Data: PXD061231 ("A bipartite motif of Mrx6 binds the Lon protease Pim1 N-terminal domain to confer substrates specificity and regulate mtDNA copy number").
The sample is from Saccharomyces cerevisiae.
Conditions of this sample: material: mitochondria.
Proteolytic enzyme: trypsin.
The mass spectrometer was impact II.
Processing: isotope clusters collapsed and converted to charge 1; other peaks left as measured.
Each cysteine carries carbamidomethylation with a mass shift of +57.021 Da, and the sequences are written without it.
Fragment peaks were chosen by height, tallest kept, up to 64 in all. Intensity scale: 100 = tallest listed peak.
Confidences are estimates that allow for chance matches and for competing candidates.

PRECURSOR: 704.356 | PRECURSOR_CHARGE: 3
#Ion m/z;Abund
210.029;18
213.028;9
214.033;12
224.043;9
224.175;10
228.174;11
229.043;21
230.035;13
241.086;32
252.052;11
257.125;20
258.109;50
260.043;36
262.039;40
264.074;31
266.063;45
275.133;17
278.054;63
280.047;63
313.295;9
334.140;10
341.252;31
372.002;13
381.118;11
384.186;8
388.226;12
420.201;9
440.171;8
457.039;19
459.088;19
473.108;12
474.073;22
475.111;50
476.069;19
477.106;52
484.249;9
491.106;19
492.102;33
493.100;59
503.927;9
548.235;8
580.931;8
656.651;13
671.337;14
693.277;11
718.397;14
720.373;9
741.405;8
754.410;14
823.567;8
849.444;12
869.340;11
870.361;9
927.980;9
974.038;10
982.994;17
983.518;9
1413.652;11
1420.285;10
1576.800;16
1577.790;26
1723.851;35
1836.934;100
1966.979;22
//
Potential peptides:
* KLVYDVCSGM[+15.9949]KPISELQQ	0.60
Measured neutral mass: 2110.046 Da
Assigned peaks:
| m/z | ion |
|---|---|
| 224.18 | b2-H2O |
| 257.13 | y2-H2O |
| 258.11 | y2-NH3 |
| 275.13 | y2 |
| 341.25 | b3 |
| 388.23 | y3 |
| 982.99 | b17++ |
| 1576.80 | b14-H2O |
| 1577.79 | b14-NH3 |
| 1723.85 | b15 |
| 1836.93 | b16 |